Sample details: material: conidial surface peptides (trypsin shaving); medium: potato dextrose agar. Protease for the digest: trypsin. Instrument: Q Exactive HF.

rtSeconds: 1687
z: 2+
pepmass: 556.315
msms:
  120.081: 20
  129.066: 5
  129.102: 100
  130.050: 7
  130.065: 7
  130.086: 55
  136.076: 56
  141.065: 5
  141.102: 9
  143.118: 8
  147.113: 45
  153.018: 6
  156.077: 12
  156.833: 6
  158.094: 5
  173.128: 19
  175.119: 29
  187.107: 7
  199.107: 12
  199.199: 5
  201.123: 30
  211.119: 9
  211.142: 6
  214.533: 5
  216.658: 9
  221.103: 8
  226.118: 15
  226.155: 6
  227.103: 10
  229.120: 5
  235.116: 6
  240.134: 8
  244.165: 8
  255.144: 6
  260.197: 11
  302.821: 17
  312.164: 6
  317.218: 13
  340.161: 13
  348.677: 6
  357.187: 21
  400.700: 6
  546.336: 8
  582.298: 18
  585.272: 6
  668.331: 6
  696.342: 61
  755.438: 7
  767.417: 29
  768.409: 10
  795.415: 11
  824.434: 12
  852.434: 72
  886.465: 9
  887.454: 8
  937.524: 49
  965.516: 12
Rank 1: [+42.0106]-SARPQNVGIK
Probability correct: 0.99
Molecular formula: C47H82N16O15 | Calculated mass: 1110.6146 Da | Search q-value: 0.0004 | Residues whose order the peaks leave open: A2-R3, P4-Q5
Peak identities:
m/z 147.113: y(1)
m/z 260.197: y(2)
m/z 317.218: y(3)
m/z 755.438: y(7)
m/z 130.050: b(1)
m/z 357.187: b(3)
m/z 582.298: b(5)
m/z 696.342: b(6)
m/z 348.677: b(6)++
m/z 795.415: b(7)
m/z 852.434: b(8)
m/z 965.516: b(9)
m/z 129.102: y(1)-H2O
m/z 130.086: y(1)-NH3
m/z 340.161: b(3)-NH3
m/z 767.417: a(7)
m/z 824.434: a(8)
m/z 937.524: a(9)